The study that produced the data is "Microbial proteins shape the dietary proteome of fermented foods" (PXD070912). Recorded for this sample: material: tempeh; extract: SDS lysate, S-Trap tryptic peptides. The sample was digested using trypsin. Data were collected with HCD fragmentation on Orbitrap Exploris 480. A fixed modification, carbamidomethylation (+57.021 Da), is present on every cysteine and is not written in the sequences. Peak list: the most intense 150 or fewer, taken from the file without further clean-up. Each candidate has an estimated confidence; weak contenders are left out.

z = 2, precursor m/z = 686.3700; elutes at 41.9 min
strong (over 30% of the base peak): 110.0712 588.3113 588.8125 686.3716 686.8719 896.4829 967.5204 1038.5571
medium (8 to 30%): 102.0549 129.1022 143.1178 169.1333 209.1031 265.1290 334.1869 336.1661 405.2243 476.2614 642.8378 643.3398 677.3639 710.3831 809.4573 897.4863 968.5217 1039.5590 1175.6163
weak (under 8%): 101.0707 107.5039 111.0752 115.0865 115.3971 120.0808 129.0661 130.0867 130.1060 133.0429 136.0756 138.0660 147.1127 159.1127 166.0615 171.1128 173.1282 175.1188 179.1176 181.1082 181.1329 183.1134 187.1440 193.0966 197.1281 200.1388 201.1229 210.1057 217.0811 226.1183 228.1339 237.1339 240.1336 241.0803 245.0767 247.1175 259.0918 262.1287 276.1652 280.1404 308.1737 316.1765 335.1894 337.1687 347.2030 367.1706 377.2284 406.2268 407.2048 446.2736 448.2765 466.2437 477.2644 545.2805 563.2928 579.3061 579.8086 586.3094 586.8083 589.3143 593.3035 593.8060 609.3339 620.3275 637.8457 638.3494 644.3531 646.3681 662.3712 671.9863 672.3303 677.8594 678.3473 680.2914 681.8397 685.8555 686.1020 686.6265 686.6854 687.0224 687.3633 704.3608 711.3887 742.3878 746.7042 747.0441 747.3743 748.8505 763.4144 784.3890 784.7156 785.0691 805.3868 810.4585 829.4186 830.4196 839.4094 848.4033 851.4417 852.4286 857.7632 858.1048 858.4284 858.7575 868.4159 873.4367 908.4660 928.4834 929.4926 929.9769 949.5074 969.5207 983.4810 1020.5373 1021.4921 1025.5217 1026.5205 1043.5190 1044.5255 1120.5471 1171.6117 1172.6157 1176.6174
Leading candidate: PVHAASVTYVATR
Estimated confidence: 0.99
PTMs: none | Error: -3.8 ppm | Explained intensity: 76% | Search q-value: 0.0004 | Order not fixed by the main ion series: none
Fragment assignments:
110.0712 → immonium H
111.0752 → immonium H+i
136.0756 → immonium Y
143.1178 → VA-CO internal
169.1333 → a2
171.1128 → VA internal
173.1282 → VT-CO internal
175.1188 → y1
179.1176 → b2-H2O
181.1082 → HA-CO internal
183.1134 → VT-H2O internal
197.1281 → b2
201.1229 → VT internal
209.1031 → HA internal
210.1057 → HA internal+i
237.1339 → VH internal
276.1652 → y2
280.1404 → HAA internal
308.1737 → VHA internal
316.1765 → b3-H2O
334.1869 → b3
335.1894 → b3+i
347.2030 → y3
367.1706 → HAAS internal
377.2284 → a4
405.2243 → b4
406.2268 → b4+i
446.2736 → y4
476.2614 → b5
477.2644 → b5+i
545.2805 → b6-H2O
563.2928 → b6
579.3061 → y11-H2O^2
579.8086 → y11-H2O^2+i
588.3113 → y11^2
588.8125 → y11^2+i
589.3143 → y11^2+2i
609.3339 → y5
637.8457 → y12^2
638.3494 → y12^2+i
644.3531 → b7-H2O
677.3639 → precursor-H2O^2
677.8594 → precursor-H2O^2+i
686.3716 → precursor^2
686.8719 → precursor^2+i
710.3831 → y6
711.3887 → y6+i
763.4144 → b8
809.4573 → y7
810.4585 → y7+i
896.4829 → y8
897.4863 → y8+i
908.4660 → b9-H2O
949.5074 → y9-H2O
967.5204 → y9
968.5217 → y9+i
969.5207 → y9+2i
1020.5373 → y10-H2O
1038.5571 → y10
1039.5590 → y10+i
1175.6163 → y11
1176.6174 → y11+i